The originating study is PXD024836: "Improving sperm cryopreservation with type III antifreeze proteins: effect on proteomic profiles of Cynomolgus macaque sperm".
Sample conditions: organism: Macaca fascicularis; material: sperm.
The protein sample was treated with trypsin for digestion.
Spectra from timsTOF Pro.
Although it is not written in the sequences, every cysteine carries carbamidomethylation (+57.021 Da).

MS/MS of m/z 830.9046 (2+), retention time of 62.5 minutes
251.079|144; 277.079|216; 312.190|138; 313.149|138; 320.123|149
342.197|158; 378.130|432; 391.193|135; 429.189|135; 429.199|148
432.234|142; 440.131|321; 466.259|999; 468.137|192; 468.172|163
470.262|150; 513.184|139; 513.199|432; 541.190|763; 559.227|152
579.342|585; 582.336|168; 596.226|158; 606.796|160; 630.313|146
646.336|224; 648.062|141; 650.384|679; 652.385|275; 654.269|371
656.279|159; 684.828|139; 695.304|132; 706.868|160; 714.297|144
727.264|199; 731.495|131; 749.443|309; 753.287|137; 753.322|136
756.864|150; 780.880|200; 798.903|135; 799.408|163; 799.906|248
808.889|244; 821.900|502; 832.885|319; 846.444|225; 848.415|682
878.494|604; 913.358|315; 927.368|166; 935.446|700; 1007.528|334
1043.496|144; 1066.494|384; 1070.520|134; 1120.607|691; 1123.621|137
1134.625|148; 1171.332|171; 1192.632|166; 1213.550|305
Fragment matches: b3 = 378.130, y4 = 466.259, b4 = 541.190, y5 = 579.342, y6 = 650.384, b5 = 654.269, y12^2 = 706.868, y7 = 749.443, prec-CH4SO^2 = 798.903, prec-CH4SO^2 isotope = 799.408, prec-CH4SO^2 2nd isotope = 799.906, prec-H2O^2 = 821.900, y8 = 878.494, y9 = 1007.528, y10 = 1120.607
First choice: TM[+15.9949]EYLEEVAITFAK (0.99)
Mods: oxidation on M2
Calculated monoisotopic mass: 1659.8066 Da
Precursor mass error: -7.2 ppm
Share of listed intensity explained: 41%
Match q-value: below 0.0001
Measured neutral mass: 1659.795 Da
Order not shown by the fragments: T1-M2, T11-K14